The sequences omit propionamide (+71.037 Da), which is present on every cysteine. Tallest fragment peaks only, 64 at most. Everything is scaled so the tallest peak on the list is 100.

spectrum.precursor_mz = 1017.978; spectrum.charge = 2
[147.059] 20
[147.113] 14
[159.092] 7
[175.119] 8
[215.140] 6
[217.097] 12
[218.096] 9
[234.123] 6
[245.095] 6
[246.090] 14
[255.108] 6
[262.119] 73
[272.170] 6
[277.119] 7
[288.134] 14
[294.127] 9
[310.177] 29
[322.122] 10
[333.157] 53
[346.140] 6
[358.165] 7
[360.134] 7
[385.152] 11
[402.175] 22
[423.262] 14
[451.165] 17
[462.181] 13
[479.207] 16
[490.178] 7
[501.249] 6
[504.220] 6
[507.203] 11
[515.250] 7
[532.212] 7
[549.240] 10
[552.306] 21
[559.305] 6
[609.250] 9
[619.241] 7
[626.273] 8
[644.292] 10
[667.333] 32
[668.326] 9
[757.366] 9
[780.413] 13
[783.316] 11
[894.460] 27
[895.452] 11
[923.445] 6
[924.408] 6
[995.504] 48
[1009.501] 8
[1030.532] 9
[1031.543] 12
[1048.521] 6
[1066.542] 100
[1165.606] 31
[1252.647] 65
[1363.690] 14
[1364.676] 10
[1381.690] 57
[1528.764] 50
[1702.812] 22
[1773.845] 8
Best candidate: FNACFESVATNIDEIYK 99%
PTMs: only the fixed ones
Chemical formula: C91H135N21O30S
Calculated mass: 2033.9404 Da
Matched intensity: 73%
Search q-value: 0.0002
From protein: Structural maintenance of chromosomes protein 1A (SMC1A, Q14683)
Organism: Homo sapiens
Order not fixed by the main ion series: F1-N2
Marked peaks: 147.11 y1; 310.18 y2; 423.26 y3; 552.31 y4; 667.33 y5; 780.41 y6; 894.46 y7; 995.50 y8; 1066.54 y9; 1165.61 y10; 1252.65 y11; 1381.69 y12; 1528.76 y13; 1702.81 y14; 1773.85 y15; 262.12 b2; 333.16 b3; 507.20 b4; 783.32 b6; 1363.69 y12-H2O; 245.10 b2-NH3; 490.18 b4-NH3; 234.12 a2; 479.21 a4; 218.10 int(AC-CO); 246.09 int(AC); 277.12 int(FE); 294.13 int(CF-CO); 322.12 int(CF); 358.17 int(IDE); 360.13 int(NAC); 451.17 int(CFE)

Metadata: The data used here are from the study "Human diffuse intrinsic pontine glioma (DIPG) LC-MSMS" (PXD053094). Source organism: Homo sapiens. The enzyme used for digestion was trypsin. MS instrument: Q Exactive HF | fragmentation: HCD.